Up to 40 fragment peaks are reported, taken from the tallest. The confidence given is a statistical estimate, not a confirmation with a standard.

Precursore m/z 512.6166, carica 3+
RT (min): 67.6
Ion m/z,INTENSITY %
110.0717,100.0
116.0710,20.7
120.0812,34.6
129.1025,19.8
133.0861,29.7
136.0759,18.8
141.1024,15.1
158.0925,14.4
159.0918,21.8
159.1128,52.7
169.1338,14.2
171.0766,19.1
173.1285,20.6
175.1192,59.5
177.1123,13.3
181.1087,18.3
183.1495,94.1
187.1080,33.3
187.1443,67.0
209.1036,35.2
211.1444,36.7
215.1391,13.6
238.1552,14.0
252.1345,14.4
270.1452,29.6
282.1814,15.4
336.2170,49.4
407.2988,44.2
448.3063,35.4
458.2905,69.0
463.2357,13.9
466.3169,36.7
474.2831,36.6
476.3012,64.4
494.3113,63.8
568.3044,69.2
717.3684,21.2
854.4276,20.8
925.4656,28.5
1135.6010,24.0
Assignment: VSTLPIAHQDWLR
Assignment confidence: 99%
PTMs: none | Backbone bonds with an ion: 7 of 12 | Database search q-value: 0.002 | Observed mass: 1534.828 Da | Termini: one end was not made by the enzyme
Assigned peaks:
110.07: immonium H
568.30: y9²⁺
175.12: y1
159.11: a2
474.28: y3
187.11: b2
270.15: b3-H2O
925.47: y7
1135.60: y9
159.09: immonium W
717.37: y5
854.43: y6
282.18: PIA internal
158.09: y1-NH3
463.24: y7²⁺

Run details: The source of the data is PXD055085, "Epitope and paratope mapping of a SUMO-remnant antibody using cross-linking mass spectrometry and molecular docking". This one is from Oryctolagus sp. 'Rabbit_OD'. Sample details: material: purified SUMO-remnant antibody; dose: 1 µg antibody; extract: AspN digest. Fragmentation was done with HCD.